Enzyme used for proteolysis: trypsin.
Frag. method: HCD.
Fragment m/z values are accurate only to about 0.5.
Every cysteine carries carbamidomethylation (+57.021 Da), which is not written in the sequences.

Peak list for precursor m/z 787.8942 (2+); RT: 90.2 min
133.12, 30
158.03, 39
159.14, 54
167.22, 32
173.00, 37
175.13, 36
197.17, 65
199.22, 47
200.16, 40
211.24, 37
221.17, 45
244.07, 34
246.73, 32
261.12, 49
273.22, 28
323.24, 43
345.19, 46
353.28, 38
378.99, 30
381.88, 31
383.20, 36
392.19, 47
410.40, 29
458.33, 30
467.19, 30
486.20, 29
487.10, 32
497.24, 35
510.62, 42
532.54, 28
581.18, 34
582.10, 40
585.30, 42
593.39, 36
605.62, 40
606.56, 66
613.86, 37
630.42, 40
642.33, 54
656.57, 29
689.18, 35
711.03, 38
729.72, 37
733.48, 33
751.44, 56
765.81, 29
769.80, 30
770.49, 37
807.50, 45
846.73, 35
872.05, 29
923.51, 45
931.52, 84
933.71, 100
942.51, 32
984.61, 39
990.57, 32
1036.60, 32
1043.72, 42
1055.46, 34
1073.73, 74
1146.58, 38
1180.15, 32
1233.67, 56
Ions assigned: y1 +R = 175.13 | y3 +AV = 345.19 | y4 +I = 458.33 | y5 +F = 605.62 | y6 +Q = 733.48 | y7 +L = 846.73 | y8 +S = 933.71 | y11 +GNE = 1233.67 | b6 = 642.33
Peptide matches:
1. (-17.03)-QETGNESLQFIAVR [99%]
PTMs: cyclisation to pyroglutamate on the N-terminus
Molecular formula: C68H107N19O24
Bonds covered: 8 of 13
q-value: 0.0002
Precursor neutral mass: 1573.774 Da
Order not shown by the fragments: Q1-T3, G4-E6, A12-V13